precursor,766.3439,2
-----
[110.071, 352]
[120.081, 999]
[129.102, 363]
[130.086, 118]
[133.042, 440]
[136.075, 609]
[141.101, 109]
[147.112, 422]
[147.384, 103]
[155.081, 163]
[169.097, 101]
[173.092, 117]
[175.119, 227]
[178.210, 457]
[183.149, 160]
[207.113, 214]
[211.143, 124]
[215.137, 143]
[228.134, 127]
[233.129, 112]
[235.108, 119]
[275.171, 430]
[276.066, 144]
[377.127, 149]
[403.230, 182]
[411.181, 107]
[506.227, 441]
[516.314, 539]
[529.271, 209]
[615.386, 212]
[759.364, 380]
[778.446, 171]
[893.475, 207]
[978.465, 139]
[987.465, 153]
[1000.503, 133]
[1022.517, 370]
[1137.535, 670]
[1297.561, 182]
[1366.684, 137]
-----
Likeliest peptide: FSC[Carbamidomethyl]DEDYVLQGAK
How sure: 99%
Theoretical neutral mass: 1530.6661 Da | Matched intensity: 62% | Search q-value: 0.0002 | Stretches of unproven order: F1-S2, G11-A12
Fragment ions: y1 147.11, y3 275.17, y4 403.23, y5 516.31, y6 615.39, y7 778.45, y8 893.48, y9 1022.52, y10 1137.54, y11 1297.56, b2 235.11, y1-18 129.10, y1-17 130.09, b3-18 377.13, a2 207.11, int. C[Carbamidomethyl]D 276.07, imm(F) 120.08, imm(C(cam)) 133.04, imm(Y) 136.08

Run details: Sample details: run type: standard; material: synthetic tryptic peptide pool. Instrument: Orbitrap Fusion ETD; fragmentation: HCD. Sample: chemically synthesised peptides.